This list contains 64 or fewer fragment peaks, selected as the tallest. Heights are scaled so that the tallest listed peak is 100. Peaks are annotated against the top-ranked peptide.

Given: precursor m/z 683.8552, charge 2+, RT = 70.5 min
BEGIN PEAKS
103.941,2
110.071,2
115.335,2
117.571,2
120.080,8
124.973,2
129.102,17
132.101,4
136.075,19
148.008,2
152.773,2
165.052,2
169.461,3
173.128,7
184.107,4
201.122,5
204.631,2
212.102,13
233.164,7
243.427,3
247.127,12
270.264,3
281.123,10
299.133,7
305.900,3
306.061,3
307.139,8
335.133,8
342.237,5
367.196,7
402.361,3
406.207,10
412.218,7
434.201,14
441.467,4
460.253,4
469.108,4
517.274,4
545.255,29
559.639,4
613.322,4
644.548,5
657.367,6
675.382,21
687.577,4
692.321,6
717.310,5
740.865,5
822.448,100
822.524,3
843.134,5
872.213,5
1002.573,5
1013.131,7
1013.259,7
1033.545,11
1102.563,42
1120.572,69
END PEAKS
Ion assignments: 247.127 is y2 +LD | 545.255 is y5 +PNS | 692.321 is y6 +F | 335.133 is b4 | 434.201 is b5 +V | 675.382 is b7 +KL | 822.448 is b8 +F | 460.253 is b9²⁺ +P | 1033.545 is b10 +N | 517.274 is b10²⁺ | 1120.572 is b11 +S | 657.367 is b7-H2O | 1102.563 is b11-H2O | 307.139 is a4 | 406.207 is a5 | 173.128 is int(SL-CO) | 184.107 is int(PN-CO) | 201.122 is int(SL) | 212.102 is int(PN) | 281.123 is int(PNS-H2O) | 299.133 is int(PNS) | 412.218 is int(PNSL) | 120.080 is F immonium | 136.075 is Y immonium
Suggested sequence: GGGYVKLFPNSLD, very strong, 99%
Error: +2.2 ppm | Cleavages seen: 7 of 12 | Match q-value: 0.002 | Protein match: Calreticulin (CALR, P27797) | Protein positions: 106-118 | Residues the ladder does not order: G1-Y4, K6-L7, L12-D13

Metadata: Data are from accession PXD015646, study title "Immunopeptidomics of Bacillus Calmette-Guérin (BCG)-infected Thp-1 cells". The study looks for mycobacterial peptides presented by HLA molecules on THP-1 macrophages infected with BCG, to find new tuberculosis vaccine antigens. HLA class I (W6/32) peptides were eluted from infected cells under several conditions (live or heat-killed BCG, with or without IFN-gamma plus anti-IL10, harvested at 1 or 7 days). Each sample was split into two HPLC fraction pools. Sample conditions: organism: Homo sapiens infected with Mycobacterium bovis BCG; strain: THP-1; material: macrophage-like cells (PMA-differentiated); treatment: infection with BCG-GFP; extract: HLA class I-bound peptides (W6/32 immunoprecipitation); fraction: pooled odd HPLC fractions. Peptides analyzed as is, no protease digest. Spectra from Orbitrap Fusion Lumos.